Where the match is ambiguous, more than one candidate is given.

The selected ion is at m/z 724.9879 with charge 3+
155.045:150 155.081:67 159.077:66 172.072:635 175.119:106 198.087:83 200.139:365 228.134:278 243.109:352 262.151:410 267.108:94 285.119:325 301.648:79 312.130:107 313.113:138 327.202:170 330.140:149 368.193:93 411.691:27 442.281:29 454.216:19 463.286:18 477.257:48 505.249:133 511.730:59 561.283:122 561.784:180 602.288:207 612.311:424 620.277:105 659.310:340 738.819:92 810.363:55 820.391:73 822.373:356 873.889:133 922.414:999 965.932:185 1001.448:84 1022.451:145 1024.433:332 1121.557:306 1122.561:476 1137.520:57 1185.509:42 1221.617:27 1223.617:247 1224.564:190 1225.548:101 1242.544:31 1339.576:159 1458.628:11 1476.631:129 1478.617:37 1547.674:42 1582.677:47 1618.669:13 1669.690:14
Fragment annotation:
155.045,b2-NH3
155.081,int PG
159.077,int AS
172.072,b2
175.119,y1
243.109,b3
262.151,y2
301.648,y5++
312.130,b4-H2O
313.113,b4-NH3
330.140,b4
368.193,int PGAAA
411.691,y7++
505.249,int PGAAAH
602.288,y5
659.310,y6
738.819,y13++
822.373,y7
873.889,y17++
922.414,y18++
965.932,y19++
1001.448,y20++
1024.433,y9
1137.520,y10
1339.576,y12
1458.628,y13-H2O
1476.631,y13
1547.674,y14
ID: GNASPGAAAHDSISDYGPQDSR
Confidence: 99%
Explained intensity: 58%; Bonds covered: 14 of 21; From protein: Transcription factor 20 (Tcf20, Q9EPQ8); Protein positions: 991-1012; Observed mass: 2171.942 Da; Stretches of unproven order: G1-N2, G6-A8, D11-S12, S14-D15, P18-D20

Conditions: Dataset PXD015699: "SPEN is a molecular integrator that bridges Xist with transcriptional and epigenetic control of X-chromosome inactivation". Material from Mus musculus was analysed. Sample conditions: material: nuclear extract; extract: GFP-trap immunoprecipitate. Peptides were generated by digestion with trypsin. Acquisition: HCD on Q Exactive HF-X.